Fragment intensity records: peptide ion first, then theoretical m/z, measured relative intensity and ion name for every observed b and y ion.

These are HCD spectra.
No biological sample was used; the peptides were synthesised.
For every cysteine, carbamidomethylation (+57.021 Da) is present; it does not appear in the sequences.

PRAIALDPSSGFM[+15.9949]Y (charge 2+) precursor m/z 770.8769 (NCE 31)
182.081 30 y1
254.161 40 b2
325.198 30 b3
329.117 420 y2
369.219 10 b7++
438.282 100 b4
461.261 20 b9++
476.185 60 y3
509.319 90 b5
533.206 20 y4
533.288 80 b11++
606.822 90 b12++
620.238 50 y5
622.404 220 b6
680.340 90 b13++
707.271 10 y6
737.430 999 b7
804.323 210 y7
834.483 30 b8
919.350 30 y8
921.515 90 b9
1008.547 60 b10
1065.569 220 b11
1212.637 200 b12

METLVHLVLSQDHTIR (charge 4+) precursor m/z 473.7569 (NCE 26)
261.090 160 b2
263.658 50 y4++
356.178 30 b6++
389.251 30 y3
428.717 20 y7++
440.246 180 y11+++
462.255 60 b8++
473.269 310 y12+++
485.259 110 y8++
510.963 110 y13+++
526.310 40 y4
534.793 130 y9++
544.646 999 y14+++
587.660 639 y15+++
591.336 160 y10++
641.337 40 y5
659.865 180 y11++
709.399 100 y12++
711.349 10 b6
765.941 20 y13++
856.427 30 y7
969.511 30 y8
1068.580 10 y9

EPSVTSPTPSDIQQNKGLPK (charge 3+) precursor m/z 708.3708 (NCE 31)
147.113 40 y1
227.103 30 b2
244.166 589 y2
314.135 30 b3
357.250 20 y3
413.203 40 b4
414.271 70 y4
513.309 40 y9++
514.251 20 b5
542.366 30 y5
570.822 40 y10++
601.283 30 b6
614.338 20 y11++
656.409 50 y6
662.865 999 y12++
713.388 150 y13++
761.915 799 y14++
784.468 70 y7
799.383 30 b8
805.431 500 y15++
855.955 450 y16++
905.489 10 y17++
912.526 100 y8
949.005 70 y18++
1025.610 80 y9
1140.637 40 y10
1227.669 30 y11
1324.722 230 y12
1425.770 10 y13
1522.822 10 y14

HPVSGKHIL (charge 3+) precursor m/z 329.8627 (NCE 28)
132.102 879 y1
235.119 999 b2
245.186 241 y2
303.672 224 b6++
327.700 121 y6++
334.187 362 b3
372.201 672 b7++
382.245 379 y3
425.761 379 y8++
428.743 310 b8++
567.361 138 y5
606.336 431 b6
654.393 672 y6
753.462 276 y7

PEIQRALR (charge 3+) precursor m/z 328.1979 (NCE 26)
175.119 50 y1
227.103 40 b2
288.203 10 y2
322.204 50 y5++
359.240 20 y3
378.746 390 y6++
443.267 999 y7++

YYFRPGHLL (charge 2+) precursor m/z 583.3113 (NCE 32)
132.102 30 y1
245.186 210 y2
327.134 180 b2
382.245 40 y3
420.248 60 y7++
461.222 859 b7++
501.780 110 y8++
517.764 180 b8++
536.319 180 y5
630.303 240 b4
692.420 120 y6
784.378 290 b6
839.489 899 y7
921.437 999 b7
1002.552 390 y8
1034.521 20 b8

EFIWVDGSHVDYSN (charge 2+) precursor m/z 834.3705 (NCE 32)
133.061 170 y1
220.093 160 y2
277.118 999 b2
383.156 20 y3
390.202 220 b3
576.282 120 b4
597.251 10 y5
675.350 20 b5
734.310 100 y6
821.342 30 y7
847.398 10 b7
878.364 140 y8
993.391 240 y9
1071.489 20 b9
1092.459 220 y10
1170.558 10 b10
1278.539 220 y11
1285.585 40 b11
1391.623 30 y12
1448.648 10 b12

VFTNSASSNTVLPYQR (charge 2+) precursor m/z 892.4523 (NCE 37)
175.119 170 y1
247.144 160 b2
303.178 50 y2
348.192 40 b3
466.241 30 y3
563.294 999 y4
676.378 370 y5
775.446 130 y6
876.494 120 y7
990.537 110 y8
1077.569 210 y9
1164.601 430 y10
1235.638 180 y11
1322.670 170 y12
1436.713 80 y13
1537.760 80 y14

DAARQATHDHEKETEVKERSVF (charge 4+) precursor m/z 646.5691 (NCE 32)
166.086 500 y1
383.216 333 y6++
426.210 333 b8++
432.751 999 y7++
483.723 666 b9++
508.288 166 y4
539.946 500 y13+++
547.796 333 y9++
573.928 500 b15+++
578.288 166 y14+++
606.950 166 b16+++
613.305 166 b6
616.774 333 b11++
637.330 999 y5
676.364 166 y11++
714.353 333 b7
745.343 166 b13++
765.425 833 y6
806.730 166 b21+++
809.415 666 y13++
851.412 333 b8
860.388 833 b15++
864.494 333 y7
866.929 333 y14++
909.922 333 b16++
966.439 333 b9

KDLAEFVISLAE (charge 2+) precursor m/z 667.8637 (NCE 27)
148.060 460 y1
219.098 999 y2
244.129 20 b2
332.182 100 y3
357.213 30 b3
402.219 70 b7++
419.214 150 y4
428.250 60 b4
458.761 90 b8++
502.277 270 b9++
532.298 100 y5
557.293 140 b5
558.819 40 b10++
594.337 60 b11++
631.366 50 y6
704.361 140 b6
778.435 20 y7
803.430 350 b7
916.514 330 b8
1003.546 350 b9
1116.630 280 b10
1187.667 120 b11

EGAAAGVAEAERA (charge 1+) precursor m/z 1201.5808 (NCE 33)
187.071 30 b2
246.156 719 y2
258.108 80 b3
329.146 90 b4
375.199 150 y3
400.183 110 b5
446.236 999 y4
457.204 230 b6
556.273 310 b7
575.278 100 y5
627.310 160 b8
646.315 110 y6
745.384 70 y7
756.352 160 b9
802.405 140 y8
827.389 110 b10
873.442 120 y9
944.480 70 y10
956.432 50 b11
1015.517 90 y11
1072.538 989 y12
1112.533 579 b12

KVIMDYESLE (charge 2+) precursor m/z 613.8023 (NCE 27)
148.060 999 y1
228.171 40 b2
261.145 390 y2
341.255 180 b3
348.177 110 y3
440.218 40 b7++
472.295 110 b4
477.219 30 y4
483.734 90 b8++
587.322 150 b5
640.282 20 y5
750.385 130 b6
879.428 270 b7
886.350 20 y7
966.460 609 b8
1079.544 310 b9

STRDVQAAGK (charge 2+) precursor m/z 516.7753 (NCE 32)
147.113 380 y1
189.087 70 b2
204.134 999 y2
275.171 420 y3
344.175 150 b6++
345.188 30 b3
346.208 230 y4
379.693 140 b7++
422.735 30 y8++
460.215 170 b4
473.259 40 y9++
474.267 60 y5
559.283 120 b5
573.336 70 y6
687.342 350 b6
758.379 699 b7
829.416 919 b8
886.438 559 b9